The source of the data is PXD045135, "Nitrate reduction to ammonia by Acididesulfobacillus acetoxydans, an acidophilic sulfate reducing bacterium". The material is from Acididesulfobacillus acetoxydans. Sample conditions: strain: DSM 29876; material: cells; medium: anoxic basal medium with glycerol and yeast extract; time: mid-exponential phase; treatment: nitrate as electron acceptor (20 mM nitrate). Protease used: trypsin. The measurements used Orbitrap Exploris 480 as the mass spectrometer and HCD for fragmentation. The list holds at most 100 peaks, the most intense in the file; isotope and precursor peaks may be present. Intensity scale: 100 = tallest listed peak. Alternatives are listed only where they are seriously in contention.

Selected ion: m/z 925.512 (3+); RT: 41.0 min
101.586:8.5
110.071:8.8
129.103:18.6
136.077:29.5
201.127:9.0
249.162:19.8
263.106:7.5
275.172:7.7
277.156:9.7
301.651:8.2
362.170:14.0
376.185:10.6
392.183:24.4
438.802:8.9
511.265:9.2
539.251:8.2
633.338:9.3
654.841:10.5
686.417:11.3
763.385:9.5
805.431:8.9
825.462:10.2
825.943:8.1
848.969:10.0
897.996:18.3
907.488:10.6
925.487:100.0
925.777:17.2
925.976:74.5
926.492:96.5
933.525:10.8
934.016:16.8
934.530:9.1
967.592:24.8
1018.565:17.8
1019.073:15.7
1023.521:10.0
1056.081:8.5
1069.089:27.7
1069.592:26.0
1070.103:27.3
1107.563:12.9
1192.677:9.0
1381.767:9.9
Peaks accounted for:
  275.17 y2
  686.42 y6
  967.59 y9
  1381.77 y13
  898.00 y17^2
  933.53 y18^2
  1018.57 y20^2
  1069.09 y21^2
  277.16 b2
  392.18 b3
  539.25 b4
  129.10 y1-H2O
  249.16 a2
  362.17 int. DFV
  376.19 int. LDF
  110.07 immonium H
  136.08 immonium Y
  1019.07 y20^2 iso1
  1069.59 y21^2 iso1
  1070.10 y21^2 iso2
Peptide call: YLDFVTGLAVNSLGYGHPAIVQAIQK
Conf.: probable, 90%
PTMs: none | Share of listed intensity explained: 41% | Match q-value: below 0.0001 | Protein: Acetylornithine aminotransferase (argD, A0A8S0W224) | Organism: Acididesulfobacillus acetoxydans | Neutral mass: 2773.514 Da | Order not fixed by the main ion series: Y1-L2, G7-L8, V10-L13, G14-H17, P18-I20, V21-I24, Q25-K26